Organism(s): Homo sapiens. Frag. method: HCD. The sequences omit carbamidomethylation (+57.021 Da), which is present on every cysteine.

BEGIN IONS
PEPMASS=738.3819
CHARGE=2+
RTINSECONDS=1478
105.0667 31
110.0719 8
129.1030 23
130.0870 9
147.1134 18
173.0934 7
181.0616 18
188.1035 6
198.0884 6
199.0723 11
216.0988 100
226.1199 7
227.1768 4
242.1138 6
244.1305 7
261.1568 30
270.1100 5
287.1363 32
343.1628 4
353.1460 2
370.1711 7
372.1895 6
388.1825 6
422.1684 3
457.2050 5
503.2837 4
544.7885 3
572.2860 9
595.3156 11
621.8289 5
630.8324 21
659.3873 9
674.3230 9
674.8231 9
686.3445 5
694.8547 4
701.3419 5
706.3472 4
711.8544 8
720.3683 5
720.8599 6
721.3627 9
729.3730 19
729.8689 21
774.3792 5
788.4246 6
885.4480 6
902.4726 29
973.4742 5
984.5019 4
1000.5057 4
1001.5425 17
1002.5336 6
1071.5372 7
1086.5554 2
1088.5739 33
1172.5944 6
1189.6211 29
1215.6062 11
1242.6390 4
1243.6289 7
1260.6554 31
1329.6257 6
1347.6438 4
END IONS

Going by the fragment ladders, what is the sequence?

For precursor m/z 738.3819 and charge 2+: neutral mass 1474.749 Da.

Series: y; read from: C-terminus; start: water plus a proton (19.018):
y1 147.1134: +128.0956 = K
y2 261.1568: +114.0434 = N
y4 503.2837: +242.1269 = a gap (could be E + L/I, or K + N, in either order)
y5 659.3873: +156.1036 = R
y6 788.4246: +129.0373 = E
y7 902.4726: +114.0480 = N
y8 1001.5425: +99.0699 = V
y9 1088.5739: +87.0314 = S
y10 1189.6211: +101.0472 = T
y11 1260.6554: +71.0343 = A
Subtract the last y ion from the whole peptide (MH+): 215.10 = a gap (could be N + T, or Q + S, in either order)

b ions: N-terminus first, starting mass one proton (1.007):
b2 216.0988: +215.0915 = a gap (could be N + T, or Q + S, in either order)
b3 287.1363: +71.0375 = A
b4 388.1825: +101.0462 = T
b 973.4742: +585.2917 = an unresolved gap
b 1086.5554: +113.0812 = L/I
b 1215.6062: +129.0508 = E
The whole peptide (MH+ - H2O) lies 242.14 above the last b ion, matching a gap (could be E + L/I, or K + N, in either order)

Together the steps give {215.0915}ATSVNERLENK, with each open stretch written as its mass. L = Leu or Ile.

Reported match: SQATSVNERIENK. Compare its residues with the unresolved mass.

SQ accounts for the 215.0915 gap (calc. 215.091).
Total: 1474.738 Da calculated, 1474.749 Da from the precursor.

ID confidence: high
Matched peaks: 129.1030 y1-H2O, 130.0870 y1-NH3, 147.1134 y1, 173.0934 internal AT, 188.1035 a2, 198.0884 b2-H2O, 199.0723 b2-NH3, 216.0988 b2, 244.1305 y2-NH3, 261.1568 y2, 270.1100 b3-NH3, 287.1363 b3, 343.1628 internal VNE, 370.1711 b4-H2O, 372.1895 y3-H2O, 388.1825 b4, 457.2050 b5-H2O, 503.2837 y4, 544.7885 y9(2+), 595.3156 y10(2+), 621.8289 y11-H2O(2+), 630.8324 y11(2+), 659.3873 y5, 686.3445 y12-NH3(2+), 729.3730 precursor-H2O(2+), 729.8689 precursor-NH3(2+), 788.4246 y6, 885.4480 y7-NH3, 902.4726 y7, 973.4742 b9, 1001.5425 y8, 1071.5372 y9-NH3, 1086.5554 b10, 1088.5739 y9, 1172.5944 y10-NH3, 1189.6211 y10, 1215.6062 b11, 1242.6390 y11-H2O, 1243.6289 y11-NH3, 1260.6554 y11